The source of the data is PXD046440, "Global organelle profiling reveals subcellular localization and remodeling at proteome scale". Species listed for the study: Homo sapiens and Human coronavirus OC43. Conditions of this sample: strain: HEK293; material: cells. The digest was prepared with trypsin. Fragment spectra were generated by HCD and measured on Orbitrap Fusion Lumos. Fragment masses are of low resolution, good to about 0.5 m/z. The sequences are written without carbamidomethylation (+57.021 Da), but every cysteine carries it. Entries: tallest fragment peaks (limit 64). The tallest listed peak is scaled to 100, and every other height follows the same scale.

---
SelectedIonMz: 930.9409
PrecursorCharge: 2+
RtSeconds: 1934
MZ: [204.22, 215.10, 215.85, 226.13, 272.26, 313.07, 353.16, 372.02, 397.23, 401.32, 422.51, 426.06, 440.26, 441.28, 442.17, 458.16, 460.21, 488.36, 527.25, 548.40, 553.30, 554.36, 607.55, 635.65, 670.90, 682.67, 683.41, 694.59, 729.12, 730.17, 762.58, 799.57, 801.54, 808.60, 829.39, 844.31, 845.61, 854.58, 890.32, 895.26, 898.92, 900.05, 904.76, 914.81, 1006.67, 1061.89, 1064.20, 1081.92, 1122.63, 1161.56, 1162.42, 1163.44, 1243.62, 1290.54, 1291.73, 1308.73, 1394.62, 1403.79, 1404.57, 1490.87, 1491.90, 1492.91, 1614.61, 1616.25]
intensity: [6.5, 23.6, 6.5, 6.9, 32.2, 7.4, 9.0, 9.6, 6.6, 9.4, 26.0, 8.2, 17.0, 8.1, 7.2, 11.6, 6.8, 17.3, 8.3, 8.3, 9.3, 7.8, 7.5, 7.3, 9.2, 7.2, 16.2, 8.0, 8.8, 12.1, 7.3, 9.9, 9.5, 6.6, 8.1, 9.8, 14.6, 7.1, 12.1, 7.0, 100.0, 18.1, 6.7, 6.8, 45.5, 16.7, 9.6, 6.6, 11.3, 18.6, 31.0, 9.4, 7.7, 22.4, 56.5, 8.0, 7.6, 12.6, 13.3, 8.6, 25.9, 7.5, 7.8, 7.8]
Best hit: EIQSLETSEDQLSEPR (secure)
Chemical formula: C76H125N21O33 | Calculated mass: 1859.8749 Da | Error: -4.1 ppm | Intensity explained: 28% | Cleavages seen: 10 of 15 | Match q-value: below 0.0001 | From protein: Transmembrane protein 108 (TMEM108, Q6UXF1) | Organism: Homo sapiens | Stretches of unproven order: E1-Q3, S8-E9, Q11-L12, P15-R16
Interpreted peaks: 272.26 y2, 401.32 y3, 488.36 y4, 729.12 y6, 844.31 y7, 1161.56 y10, 1290.54 y11, 1403.79 y12, 1490.87 y13, 458.16 b4, 801.54 b7, 226.13 b2-NH3, 353.16 b3-H2O, 440.26 b4-H2O, 553.30 b5-H2O, 683.41 b6-NH3, 1243.62 b11-NH3, 215.10 a2